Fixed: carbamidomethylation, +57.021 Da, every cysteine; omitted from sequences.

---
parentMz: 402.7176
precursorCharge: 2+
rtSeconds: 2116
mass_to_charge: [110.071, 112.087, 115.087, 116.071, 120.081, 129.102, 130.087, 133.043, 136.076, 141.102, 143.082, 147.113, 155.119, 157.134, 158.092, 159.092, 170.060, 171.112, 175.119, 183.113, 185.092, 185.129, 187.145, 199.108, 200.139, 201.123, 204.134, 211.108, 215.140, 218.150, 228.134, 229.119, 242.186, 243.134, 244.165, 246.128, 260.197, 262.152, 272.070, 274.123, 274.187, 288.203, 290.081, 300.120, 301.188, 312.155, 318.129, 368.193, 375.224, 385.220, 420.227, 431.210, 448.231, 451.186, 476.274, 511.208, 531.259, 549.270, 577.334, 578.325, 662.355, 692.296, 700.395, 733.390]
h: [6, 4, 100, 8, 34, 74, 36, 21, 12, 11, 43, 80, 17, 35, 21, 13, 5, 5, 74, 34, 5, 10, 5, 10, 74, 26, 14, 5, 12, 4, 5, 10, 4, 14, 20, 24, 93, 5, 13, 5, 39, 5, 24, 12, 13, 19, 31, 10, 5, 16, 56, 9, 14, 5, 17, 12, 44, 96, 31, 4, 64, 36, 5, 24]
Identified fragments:
147.113: y1 +K
260.197: y2 +L
420.227: y3 +C
549.270: y4 +E
662.355: y5 +I
733.390: y6 +A
143.082: b2 +AA
129.102: y1-H2O
130.087: y1-NH3
242.186: y2-H2O
531.259: y4-H2O
115.087: a2
157.134: internal AI-CO
185.129: internal AI
215.140: internal IE-CO
243.134: internal IE
246.128: internal CL-CO
272.070: internal EC-H2O
274.123: internal CL
290.081: internal EC
133.043: imm. C(cam)
Rank 1: AAIECLK
Estimated probability: 0.99
Modified residues: only the fixed ones; Calculated monoisotopic mass: 803.4211 Da; Mass error: -0.6 ppm; Measured neutral mass: 803.421 Da; Order not fixed by the main ion series: none

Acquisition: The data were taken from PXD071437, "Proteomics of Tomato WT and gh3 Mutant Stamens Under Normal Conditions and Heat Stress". The sample was prepared from Solanum lycopersicum. Enzyme: trypsin. Acquisition was done on Q Exactive.